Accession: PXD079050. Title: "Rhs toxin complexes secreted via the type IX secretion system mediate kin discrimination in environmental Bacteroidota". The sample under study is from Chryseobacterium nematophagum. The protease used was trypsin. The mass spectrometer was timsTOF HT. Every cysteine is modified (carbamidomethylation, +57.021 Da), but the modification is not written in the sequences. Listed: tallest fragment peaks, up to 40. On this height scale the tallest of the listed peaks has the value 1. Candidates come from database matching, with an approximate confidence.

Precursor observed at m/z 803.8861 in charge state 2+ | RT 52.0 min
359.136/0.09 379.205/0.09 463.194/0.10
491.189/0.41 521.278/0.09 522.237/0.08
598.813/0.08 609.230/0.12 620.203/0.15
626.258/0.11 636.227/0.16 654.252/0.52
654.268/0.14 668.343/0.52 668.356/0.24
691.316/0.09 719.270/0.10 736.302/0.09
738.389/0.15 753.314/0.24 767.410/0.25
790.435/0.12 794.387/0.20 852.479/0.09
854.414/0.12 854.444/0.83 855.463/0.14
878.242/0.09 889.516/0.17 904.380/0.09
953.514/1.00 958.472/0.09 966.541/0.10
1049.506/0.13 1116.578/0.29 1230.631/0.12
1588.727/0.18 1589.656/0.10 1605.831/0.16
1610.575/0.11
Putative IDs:
- DFNNYVSVFNLM(ox)K (confidence 99%)
Chemical formula: C73H107N17O22S | Calculated mass: 1605.7497 Da | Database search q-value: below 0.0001 | Protein: Deoxynucleoside kinase (D1631_12680, A0A3M7TKJ7) | Location: 102-114 | Taxon: Chryseobacterium nematophagum | Observed mass: 1605.758 Da
Fragment matches:
521.278	y4+
668.343	y5+
767.410	y6+
854.444	y7+
953.514	y8+
1116.578	y9+
491.189	b4+
654.252	b5+
753.314	b6+
889.516	y8-CH4SO+
359.136	b3-H2O+
463.194	a4+
626.258	a5+
522.237	int(FNLM(ox))